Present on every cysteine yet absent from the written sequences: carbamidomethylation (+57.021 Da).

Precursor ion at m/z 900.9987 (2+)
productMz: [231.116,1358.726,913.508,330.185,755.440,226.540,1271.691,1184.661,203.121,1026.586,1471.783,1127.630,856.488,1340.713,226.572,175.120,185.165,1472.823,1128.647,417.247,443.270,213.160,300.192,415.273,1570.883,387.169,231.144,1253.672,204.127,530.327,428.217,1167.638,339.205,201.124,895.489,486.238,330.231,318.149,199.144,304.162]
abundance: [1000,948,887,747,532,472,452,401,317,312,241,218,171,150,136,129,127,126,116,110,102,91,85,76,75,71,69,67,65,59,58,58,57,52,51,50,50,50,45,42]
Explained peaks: 175.120 = y1, 185.165 = int(VL-CO), 199.144 = int(VV), 201.124 = int(LS), 203.121 = a2, 213.160 = int(VL), 231.116 = b2, 300.192 = int(VLS), 304.162 = y2, 330.185 = b3, 339.205 = int(PQI), 415.273 = a4, 417.247 = y3, 443.270 = b4, 530.327 = y4, 755.440 = y6, 856.488 = y7, 895.489 = y8-H2O, 913.508 = y8, 1026.586 = y9, 1127.630 = y10, 1167.638 = y11-NH3, 1184.661 = y11, 1253.672 = b13-H2O, 1340.713 = y13-H2O, 1358.726 = y13, 1471.783 = y14, 1570.883 = y15
Ranked matches:
- MVVLSSGTLGTPQILER	50%
- MVVISSGTLGTPQILER	50%
Leucine and isoleucine cannot be told apart here.

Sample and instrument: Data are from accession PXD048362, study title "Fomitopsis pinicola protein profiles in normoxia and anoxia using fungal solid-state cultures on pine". Biological source: Fomitopsis pinicola. Proteins run briefly into SDS-PAGE, excised as a single band, trypsin digested; peptides analysed by LC-MS/MS on an Orbitrap (Q-Exactive HF / Exploris 480). Peptides were produced with trypsin as the protease. Tandem mass spectra were obtained on Orbitrap Exploris 480.